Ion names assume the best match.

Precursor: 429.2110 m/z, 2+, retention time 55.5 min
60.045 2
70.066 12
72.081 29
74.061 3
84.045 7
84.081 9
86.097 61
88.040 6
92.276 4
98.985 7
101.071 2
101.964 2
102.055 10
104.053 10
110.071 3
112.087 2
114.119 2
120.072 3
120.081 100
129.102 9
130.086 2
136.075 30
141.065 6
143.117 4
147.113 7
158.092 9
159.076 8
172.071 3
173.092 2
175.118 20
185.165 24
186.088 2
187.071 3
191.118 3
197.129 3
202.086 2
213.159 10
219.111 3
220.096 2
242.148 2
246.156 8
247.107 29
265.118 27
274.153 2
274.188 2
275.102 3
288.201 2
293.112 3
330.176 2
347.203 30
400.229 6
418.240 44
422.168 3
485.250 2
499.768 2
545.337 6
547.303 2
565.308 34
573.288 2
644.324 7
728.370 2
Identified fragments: 175.118: y1, 246.156: y2, 347.203: y3, 418.240: y4, 565.308: y5, 728.370: y6, 293.112: b2, 158.092: y1-NH3, 330.176: y3-NH3, 400.229: y4-H2O, 547.303: y5-H2O, 274.153: y5-H2O++, 275.102: b2-H2O, 422.168: b3-H2O, 102.055: a1, 265.118: a2, 173.092: internal AT, 191.118: internal FA-CO, 219.111: internal FA, 74.061: Imm-T, 84.045: Imm-E-H2O, 112.087: Imm-R-NH3, 120.081: Imm-F, 136.075: Imm-Y
Top candidate: EYFATAR
P(correct): 0.99
PTMs: none; Chemical formula: C39H56N10O12; Bonds covered: 6 of 6; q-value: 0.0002; From protein: acetylornithine transaminase (THAPSDRAFT_270136, B8CGH5); Observed mass: 856.407 Da; Stretches of unproven order: none

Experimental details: Sample conditions: organism: Thalassiosira pseudonana; strain: CCMP1335; material: whole cells; treatment: zinc added (no cobalt); time: log phase; medium: EDTA-buffered trace metal seawater medium. The peptides result from digestion with trypsin. Measured on Q Exactive.